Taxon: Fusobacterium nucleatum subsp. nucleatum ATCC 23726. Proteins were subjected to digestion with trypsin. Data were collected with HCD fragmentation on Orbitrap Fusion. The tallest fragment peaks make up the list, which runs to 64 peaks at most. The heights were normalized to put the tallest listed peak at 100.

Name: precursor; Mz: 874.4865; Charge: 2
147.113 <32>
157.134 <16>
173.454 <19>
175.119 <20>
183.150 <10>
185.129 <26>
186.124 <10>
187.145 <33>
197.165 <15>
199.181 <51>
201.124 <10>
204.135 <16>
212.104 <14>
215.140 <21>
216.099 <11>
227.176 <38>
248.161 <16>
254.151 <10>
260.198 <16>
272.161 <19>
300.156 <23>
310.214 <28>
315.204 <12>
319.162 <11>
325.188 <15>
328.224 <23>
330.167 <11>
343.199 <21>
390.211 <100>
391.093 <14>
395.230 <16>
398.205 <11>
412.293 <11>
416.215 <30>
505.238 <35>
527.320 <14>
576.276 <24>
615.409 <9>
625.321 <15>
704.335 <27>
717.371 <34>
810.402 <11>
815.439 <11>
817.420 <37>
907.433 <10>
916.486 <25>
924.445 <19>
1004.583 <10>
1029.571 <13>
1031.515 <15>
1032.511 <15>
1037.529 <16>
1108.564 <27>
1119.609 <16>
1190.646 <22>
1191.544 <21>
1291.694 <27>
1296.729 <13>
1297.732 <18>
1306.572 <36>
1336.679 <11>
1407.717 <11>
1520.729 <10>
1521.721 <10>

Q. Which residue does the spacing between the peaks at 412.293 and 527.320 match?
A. Gap of 115.027 observed, consistent with residue mass 115.027 for aspartate (D).

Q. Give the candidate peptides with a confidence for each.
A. KVLADIALNNATEFTK (0.99)

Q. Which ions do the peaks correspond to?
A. 147.113 (y1), 248.161 (y2), 395.230 (y3), 412.293 (b4), 527.320 (b5), 625.321 (y5), 810.402 (y7), 924.445 (y8), 1037.529 (y9), 1108.564 (y10), 1336.679 (y12), 1407.717 (y13)
Likely co-fragmented peptide: IATGLTADC[Carbamidomethyl]TKLELLK, charge 2, m/z 873.99; its peaks: 185.129 (b2), 260.198 (y2), 343.199 (b4), 615.409 (y5), 1004.583 (y8), 1119.609 (y9), 1190.646 (y10), 1291.694 (y11)